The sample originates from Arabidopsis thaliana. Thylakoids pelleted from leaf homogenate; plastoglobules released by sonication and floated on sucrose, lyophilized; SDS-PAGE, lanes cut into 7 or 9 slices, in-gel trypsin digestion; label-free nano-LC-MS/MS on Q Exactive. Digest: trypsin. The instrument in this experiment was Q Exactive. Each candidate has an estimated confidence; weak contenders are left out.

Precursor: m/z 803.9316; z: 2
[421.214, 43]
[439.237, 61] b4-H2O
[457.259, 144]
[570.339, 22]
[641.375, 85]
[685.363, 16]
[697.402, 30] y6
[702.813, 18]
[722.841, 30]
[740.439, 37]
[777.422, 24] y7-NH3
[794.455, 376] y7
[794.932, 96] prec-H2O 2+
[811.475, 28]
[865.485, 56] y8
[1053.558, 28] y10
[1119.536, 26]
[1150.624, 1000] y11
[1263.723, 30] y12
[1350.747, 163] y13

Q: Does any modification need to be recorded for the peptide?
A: No.

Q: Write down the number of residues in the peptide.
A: It has 15 residues.

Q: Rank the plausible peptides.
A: QQSLPSTAPPPQSLR (0.99)

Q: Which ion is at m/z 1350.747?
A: The peak at m/z 1350.747 belongs to y13, i.e. the last 13 residues (SLPSTAPPPQSLR), charge 1+.

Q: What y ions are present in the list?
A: y6, y7, y8, y10, y11, y12 and y13.

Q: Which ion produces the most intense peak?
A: The signal at m/z 1150.624 corresponds to y11, namely the last 11 residues (PSTAPPPQSLR), charge 1+.